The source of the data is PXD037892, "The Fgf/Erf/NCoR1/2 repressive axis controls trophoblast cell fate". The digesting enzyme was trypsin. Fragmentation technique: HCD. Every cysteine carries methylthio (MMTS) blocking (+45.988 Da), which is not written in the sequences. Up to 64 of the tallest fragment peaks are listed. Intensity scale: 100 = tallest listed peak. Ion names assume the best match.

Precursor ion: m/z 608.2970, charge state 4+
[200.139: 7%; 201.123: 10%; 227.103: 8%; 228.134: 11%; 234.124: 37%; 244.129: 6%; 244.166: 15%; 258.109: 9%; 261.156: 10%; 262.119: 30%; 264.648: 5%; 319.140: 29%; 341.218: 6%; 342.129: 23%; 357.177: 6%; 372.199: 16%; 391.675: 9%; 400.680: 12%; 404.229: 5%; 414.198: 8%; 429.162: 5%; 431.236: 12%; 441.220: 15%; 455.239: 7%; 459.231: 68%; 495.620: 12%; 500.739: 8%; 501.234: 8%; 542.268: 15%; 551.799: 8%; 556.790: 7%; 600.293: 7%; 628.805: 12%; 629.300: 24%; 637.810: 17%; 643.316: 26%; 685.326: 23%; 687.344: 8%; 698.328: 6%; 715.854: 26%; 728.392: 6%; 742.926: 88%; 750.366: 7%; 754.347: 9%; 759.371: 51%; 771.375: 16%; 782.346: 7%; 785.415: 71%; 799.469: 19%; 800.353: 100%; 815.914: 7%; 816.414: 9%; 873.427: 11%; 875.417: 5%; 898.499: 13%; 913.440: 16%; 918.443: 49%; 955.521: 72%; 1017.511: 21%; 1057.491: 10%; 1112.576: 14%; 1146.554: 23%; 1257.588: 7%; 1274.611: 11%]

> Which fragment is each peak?
800.35 b7 | 459.23 b4 | 759.37 y14^2+ | 918.44 y8 | 715.85 y13^2+ | 643.32 y6 | 629.30 y11-NH3^2+ | 685.33 b6 | 342.13 int(PED) | 1146.55 y10 | 1017.51 y9 | 637.81 y11^2+ | 372.20 b3 | 913.44 b8 | 771.38 y7 | 441.22 b4-H2O | 542.27 y5 | 400.68 b7^2+ | 628.81 y11-H2O^2+ | 431.24 a4 | 228.13 int(VQ) | 1274.61 y11 | 873.43 y16^2+ | 201.12 int(LS) | 261.16 y2 | 1057.49 b10 | 754.35 y7-NH3 | 391.68 b7-H2O^2+ | 816.41 y15^2+ isotope | 258.11 int(QE) | 687.34 y12^2+ | 227.10 int(PE) | 500.74 b9^2+ | 414.20 int(GVQE) | 750.37 y14-H2O^2+ | 1257.59 y11-NH3 | 200.14 int(VQ-CO) | 455.24 y4 | 782.35 b7-H2O | 815.91 y15^2+ | 357.18 int(VQE) | 244.13 y2-NH3 | 698.33 b13-H2O^2+ | 429.16 int(SPED)

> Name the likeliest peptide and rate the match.
RSQSPEDLSGVQEVFQTSGHNK
Assignment confidence: 99%